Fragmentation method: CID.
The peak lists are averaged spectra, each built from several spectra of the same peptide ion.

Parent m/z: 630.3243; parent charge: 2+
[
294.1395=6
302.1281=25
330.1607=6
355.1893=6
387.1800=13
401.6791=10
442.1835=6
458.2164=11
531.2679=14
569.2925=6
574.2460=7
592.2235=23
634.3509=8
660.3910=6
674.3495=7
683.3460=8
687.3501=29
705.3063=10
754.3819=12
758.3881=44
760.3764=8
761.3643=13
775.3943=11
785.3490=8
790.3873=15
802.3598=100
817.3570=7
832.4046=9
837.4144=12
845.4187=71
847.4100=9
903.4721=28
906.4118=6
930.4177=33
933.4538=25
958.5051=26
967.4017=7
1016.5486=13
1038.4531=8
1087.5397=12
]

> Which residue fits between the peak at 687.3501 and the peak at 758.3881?
The gap amounts to 71.0380; the matching residue is alanine (A) at residue mass 71.0371.

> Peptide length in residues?
Number of residues: 12.

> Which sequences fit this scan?
TAELSAGVQMPR
Reliability: 99%
Other contenders: nothing close

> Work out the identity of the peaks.
b3 = 302.1281, internal ELS = 330.1607, y4 = 531.2679, y6 = 687.3501, y7 = 758.3881, y8 = 845.4187, y9 = 958.5051, y10 = 1087.5397

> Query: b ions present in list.
b3.

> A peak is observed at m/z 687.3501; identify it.
At m/z 687.3501 the ion is y6, which denotes the last 6 residues (GVQMPR), charge 1+.

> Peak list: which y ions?
y4, y6, y7, y8, y9 and y10.